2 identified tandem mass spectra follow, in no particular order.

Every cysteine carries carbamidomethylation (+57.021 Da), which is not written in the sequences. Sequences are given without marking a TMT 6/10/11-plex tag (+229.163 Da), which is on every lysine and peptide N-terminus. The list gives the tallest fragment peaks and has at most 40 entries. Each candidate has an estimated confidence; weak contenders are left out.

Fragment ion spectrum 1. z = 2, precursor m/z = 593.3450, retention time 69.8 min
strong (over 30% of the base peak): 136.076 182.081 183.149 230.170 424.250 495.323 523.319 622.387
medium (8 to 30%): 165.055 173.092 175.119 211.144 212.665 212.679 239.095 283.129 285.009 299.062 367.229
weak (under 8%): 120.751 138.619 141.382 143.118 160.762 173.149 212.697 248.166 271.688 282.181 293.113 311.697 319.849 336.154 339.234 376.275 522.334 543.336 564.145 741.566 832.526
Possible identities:
* HGVVPLATY, probability 99%
Explained peaks: imm. Y (136.076); internal-AT (173.092); y1 (182.081); internal-PL-CO (183.149); internal-PL (211.144); intact tag (230.170); internal-PLA (282.181); y2 (283.129); b4 2+ (311.697); y3-H2O (336.154); a1 (339.234); b1 (367.229); b2 (424.250); a3 (495.323); b3 (523.319); b4 (622.387); b6 (832.526)

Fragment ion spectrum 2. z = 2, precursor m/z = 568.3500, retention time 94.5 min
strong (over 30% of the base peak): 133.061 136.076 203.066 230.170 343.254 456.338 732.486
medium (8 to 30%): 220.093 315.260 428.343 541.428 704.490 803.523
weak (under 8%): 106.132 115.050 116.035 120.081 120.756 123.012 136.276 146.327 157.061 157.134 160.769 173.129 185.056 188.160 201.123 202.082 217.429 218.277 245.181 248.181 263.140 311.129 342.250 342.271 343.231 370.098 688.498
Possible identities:
* LLIYLASN, probability 90%
Explained peaks: y1-H2O (115.050); y1-NH3 (116.035); y1 (133.061); imm. Y (136.076); y2-H2O (202.082); y2-NH3 (203.066); y2 (220.093); intact tag (230.170); a1 (315.260); b1 (343.254); a2 (428.343); b2 (456.338); a3 (541.428); a4 (704.490); b4 (732.486)

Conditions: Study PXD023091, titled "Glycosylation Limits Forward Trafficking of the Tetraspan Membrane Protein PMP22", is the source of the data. The analysed material came from Homo sapiens. Experimental condition: strain: HEK293; material: cell lysate; treatment: anti-myc co-immunoprecipitation (PMP22 bait); extract: anti-myc immunoprecipitate; method: TMT 6-plex, MudPIT LC-MS/MS. Protease for the digest: trypsin. Fragmentation was carried out by HCD.